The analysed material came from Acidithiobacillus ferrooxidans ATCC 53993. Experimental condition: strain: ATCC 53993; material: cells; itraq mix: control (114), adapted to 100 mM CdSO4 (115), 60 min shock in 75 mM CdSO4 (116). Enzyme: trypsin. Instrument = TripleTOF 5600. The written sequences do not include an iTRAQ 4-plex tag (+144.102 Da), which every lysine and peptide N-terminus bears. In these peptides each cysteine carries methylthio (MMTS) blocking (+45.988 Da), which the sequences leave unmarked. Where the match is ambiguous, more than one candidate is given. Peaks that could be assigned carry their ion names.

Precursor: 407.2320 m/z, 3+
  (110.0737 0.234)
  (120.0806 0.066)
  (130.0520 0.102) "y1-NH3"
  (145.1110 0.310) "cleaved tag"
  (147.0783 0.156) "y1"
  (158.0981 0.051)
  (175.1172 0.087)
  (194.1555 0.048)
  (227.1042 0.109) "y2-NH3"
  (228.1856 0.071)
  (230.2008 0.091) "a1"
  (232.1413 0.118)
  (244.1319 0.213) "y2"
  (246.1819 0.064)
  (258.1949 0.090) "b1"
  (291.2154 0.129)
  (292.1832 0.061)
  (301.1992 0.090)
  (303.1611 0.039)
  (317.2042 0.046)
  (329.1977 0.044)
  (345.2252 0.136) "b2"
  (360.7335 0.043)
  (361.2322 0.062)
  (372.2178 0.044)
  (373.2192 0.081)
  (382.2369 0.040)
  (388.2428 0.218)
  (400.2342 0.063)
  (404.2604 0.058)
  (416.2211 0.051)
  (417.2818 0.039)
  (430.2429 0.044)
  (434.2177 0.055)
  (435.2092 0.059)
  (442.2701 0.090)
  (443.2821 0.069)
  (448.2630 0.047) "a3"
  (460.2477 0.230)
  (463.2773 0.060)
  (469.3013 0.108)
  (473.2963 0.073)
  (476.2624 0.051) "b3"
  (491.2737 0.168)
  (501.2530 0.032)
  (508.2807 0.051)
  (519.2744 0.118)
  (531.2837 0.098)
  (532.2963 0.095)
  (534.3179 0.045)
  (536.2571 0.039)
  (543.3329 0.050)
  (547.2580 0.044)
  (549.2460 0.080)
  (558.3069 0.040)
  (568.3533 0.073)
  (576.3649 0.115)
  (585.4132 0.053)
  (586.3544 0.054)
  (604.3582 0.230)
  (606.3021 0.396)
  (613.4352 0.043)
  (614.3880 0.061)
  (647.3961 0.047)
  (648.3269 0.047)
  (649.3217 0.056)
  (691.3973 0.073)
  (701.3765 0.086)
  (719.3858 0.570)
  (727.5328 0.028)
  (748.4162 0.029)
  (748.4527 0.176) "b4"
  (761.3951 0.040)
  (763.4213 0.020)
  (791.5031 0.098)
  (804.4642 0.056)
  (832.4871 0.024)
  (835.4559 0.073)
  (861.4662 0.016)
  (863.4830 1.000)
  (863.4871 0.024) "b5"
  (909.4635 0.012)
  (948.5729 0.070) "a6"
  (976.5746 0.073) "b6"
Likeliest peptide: LSMKDIPQ, probability 0.99
Calculated monoisotopic mass: 1218.6886 Da
Precursor error: -11.8 ppm
Explained intensity: 20%
Cleavages seen: 7 of 7
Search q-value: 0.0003
Species: Acidithiobacillus ferrooxidans
Observed mass: 1218.674 Da
Order not fixed by the main ion series: none